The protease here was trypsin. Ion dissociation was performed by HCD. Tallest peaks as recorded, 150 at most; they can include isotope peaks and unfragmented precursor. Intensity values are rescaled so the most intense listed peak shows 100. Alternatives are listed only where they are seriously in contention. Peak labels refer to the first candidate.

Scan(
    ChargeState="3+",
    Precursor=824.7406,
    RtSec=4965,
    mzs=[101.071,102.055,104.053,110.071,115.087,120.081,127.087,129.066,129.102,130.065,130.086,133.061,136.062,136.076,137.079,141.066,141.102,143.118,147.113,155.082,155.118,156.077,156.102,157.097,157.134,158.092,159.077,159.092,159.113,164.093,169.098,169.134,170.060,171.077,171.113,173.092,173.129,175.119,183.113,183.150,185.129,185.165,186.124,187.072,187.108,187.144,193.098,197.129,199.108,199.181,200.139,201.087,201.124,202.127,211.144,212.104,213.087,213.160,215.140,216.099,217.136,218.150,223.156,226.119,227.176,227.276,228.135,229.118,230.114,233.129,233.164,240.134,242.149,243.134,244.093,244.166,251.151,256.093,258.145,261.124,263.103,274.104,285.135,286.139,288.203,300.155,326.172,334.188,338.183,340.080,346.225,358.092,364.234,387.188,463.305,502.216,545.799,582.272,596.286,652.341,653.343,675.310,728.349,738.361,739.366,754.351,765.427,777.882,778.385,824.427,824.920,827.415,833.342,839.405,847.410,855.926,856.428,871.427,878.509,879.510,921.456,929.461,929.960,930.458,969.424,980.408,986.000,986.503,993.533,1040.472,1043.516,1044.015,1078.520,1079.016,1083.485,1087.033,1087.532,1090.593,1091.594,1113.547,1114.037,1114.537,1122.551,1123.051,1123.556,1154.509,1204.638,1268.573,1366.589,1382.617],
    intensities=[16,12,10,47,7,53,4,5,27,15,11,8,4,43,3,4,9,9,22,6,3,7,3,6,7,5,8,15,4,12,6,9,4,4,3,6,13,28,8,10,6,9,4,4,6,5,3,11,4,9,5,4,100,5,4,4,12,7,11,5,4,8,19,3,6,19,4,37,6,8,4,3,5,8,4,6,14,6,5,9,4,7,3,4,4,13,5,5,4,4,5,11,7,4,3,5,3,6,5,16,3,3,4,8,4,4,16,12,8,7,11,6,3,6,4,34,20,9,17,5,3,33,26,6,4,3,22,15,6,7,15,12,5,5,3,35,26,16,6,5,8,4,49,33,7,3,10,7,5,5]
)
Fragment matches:
m/z 175.119: y1
m/z 338.183: y2
m/z 652.341: y5
m/z 765.427: y6
m/z 878.509: y7
m/z 993.533: y8
m/z 1090.593: y9
m/z 545.799: y9^2+
m/z 1204.638: y10
m/z 728.349: y12^2+
m/z 777.882: y13^2+
m/z 827.415: y14^2+
m/z 855.926: y15^2+
m/z 929.461: y16^2+
m/z 986.000: y17^2+
m/z 1043.516: y18^2+
m/z 1087.033: y19^2+
m/z 1122.551: y20^2+
m/z 229.118: b2
m/z 300.155: b3
m/z 387.188: b4
m/z 502.216: b5
m/z 1268.573: b12
m/z 1382.617: b13
m/z 158.092: y1-17
m/z 847.410: y15-17^2+
m/z 1078.520: y19-17^2+
m/z 1114.037: y20-17^2+
m/z 1113.547: b11-18
m/z 201.124: a2
m/z 129.102: GV-28 internal
m/z 141.066: AS-18 internal
m/z 157.097: GV internal
m/z 157.134: IA-28 internal
m/z 159.077: AS internal
m/z 185.129: IA internal
m/z 187.144: IT-28 internal
m/z 197.129: IT-18 internal
m/z 199.181: II-28 internal
m/z 212.104: NP internal
m/z 213.087: PD internal
m/z 215.140: IT internal
m/z 216.099: TN internal
m/z 227.176: II internal
m/z 256.093: ASD-18 internal
m/z 274.104: ASD internal
m/z 326.172: PDI internal
m/z 120.081: immonium F
m/z 136.076: immonium Y
m/z 137.079: immonium Y isotope
m/z 202.127: a2 isotope
m/z 653.343: y5 isotope
m/z 778.385: y13^2+ isotope
m/z 856.428: y15^2+ isotope
m/z 879.510: y7 isotope
m/z 929.960: y16^2+ isotope
m/z 930.458: y16^2+ 2nd isotope
m/z 986.503: y17^2+ isotope
m/z 1044.015: y18^2+ isotope
m/z 1079.016: y19-17^2+ isotope
m/z 1087.532: y19^2+ isotope
m/z 1091.594: y9 isotope
m/z 1114.537: y20-17^2+ isotope
m/z 1123.051: y20^2+ isotope
m/z 1123.556: y20^2+ 2nd isotope
Interpretation: DIASDLFGVVNDNPDIITNVYR, carrying a sodium ion in place of a proton (+21.982 Da) at an undetermined site - strong, 90%